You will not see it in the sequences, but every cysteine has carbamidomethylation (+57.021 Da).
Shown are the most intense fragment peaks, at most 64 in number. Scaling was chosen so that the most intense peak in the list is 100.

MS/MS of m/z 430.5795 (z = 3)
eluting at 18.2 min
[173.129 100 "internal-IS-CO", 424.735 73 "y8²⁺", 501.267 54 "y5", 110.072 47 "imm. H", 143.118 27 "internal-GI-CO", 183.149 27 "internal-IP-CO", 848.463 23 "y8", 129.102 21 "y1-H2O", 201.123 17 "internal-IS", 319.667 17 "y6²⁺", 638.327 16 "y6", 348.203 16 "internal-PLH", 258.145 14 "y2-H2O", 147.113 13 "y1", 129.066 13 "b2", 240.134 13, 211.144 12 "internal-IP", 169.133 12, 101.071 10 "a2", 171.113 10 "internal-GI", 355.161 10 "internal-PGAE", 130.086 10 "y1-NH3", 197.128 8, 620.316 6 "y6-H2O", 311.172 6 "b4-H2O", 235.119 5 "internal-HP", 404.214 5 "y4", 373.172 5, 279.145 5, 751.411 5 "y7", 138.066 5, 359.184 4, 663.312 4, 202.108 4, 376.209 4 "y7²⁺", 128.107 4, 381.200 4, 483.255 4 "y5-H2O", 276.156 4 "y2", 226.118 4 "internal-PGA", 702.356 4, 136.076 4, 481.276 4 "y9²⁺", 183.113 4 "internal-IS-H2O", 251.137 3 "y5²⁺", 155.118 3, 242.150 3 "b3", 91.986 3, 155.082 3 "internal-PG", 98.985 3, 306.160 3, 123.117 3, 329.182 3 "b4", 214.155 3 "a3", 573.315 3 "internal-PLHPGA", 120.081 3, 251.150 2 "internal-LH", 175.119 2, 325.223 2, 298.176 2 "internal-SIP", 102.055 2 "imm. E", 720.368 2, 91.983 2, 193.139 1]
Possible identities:
#1 AGISIPLHPGAEK (near certain, 99%)
Chemical formula: C58H96N16O17
Matched intensity: 85%
Bond coverage: 10 of 12
Precursor neutral mass: 1288.717 Da
Order not shown by the fragments: A1-G2, G10-A11

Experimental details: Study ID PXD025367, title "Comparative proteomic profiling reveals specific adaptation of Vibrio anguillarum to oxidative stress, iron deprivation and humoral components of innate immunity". Sample source (organism): Vibrio anguillarum. Digestion protease: trypsin. Acquisition details: instrument Q Exactive, fragmentation HCD.